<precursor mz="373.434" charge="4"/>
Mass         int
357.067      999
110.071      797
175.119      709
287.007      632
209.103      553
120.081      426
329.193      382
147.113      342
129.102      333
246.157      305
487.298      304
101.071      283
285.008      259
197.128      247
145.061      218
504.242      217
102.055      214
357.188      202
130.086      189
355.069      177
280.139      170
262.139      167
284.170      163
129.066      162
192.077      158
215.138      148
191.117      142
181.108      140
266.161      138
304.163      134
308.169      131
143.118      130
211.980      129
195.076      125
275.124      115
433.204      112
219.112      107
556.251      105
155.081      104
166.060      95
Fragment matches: 101.071 (immonium Q), 102.055 (immonium E), 110.071 (immonium H), 120.081 (immonium F), 129.102 (y1-H2O), 130.086 (y1-NH3), 143.118 (a2), 147.113 (y1), 266.161 (y2-H2O), 280.139 (AHA internal), 284.170 (y2), 308.169 (b3)
Assignment: VAHAFEQATDHHK
Probability: 0.90
Other candidates: none found
PTMs: none
Molecular formula: C65H95N21O20
Theoretical neutral mass: 1489.7062 Da
Intensity explained: 32%
Cleavages seen: 3 of 12
From protein: Glutamyl-tRNA(Gln) amidotransferase subunit A (gatA, O06491)
Organism: Bacillus subtilis
Neutral mass: 1489.707 Da
Order not fixed by the main ion series: V1-H3, A4-H11

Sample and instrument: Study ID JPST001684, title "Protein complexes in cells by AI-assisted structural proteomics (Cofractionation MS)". The sample originates from Bacillus subtilis subsp. subtilis str. 168. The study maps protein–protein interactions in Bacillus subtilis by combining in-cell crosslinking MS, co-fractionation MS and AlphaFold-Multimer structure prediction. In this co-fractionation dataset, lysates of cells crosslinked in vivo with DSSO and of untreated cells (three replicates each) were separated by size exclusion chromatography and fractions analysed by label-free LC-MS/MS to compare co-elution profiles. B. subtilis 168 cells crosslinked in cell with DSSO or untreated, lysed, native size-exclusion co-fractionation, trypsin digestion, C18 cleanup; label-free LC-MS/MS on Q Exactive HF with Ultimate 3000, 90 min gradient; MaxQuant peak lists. Sample details: strain: 168. Cleavage enzyme: trypsin.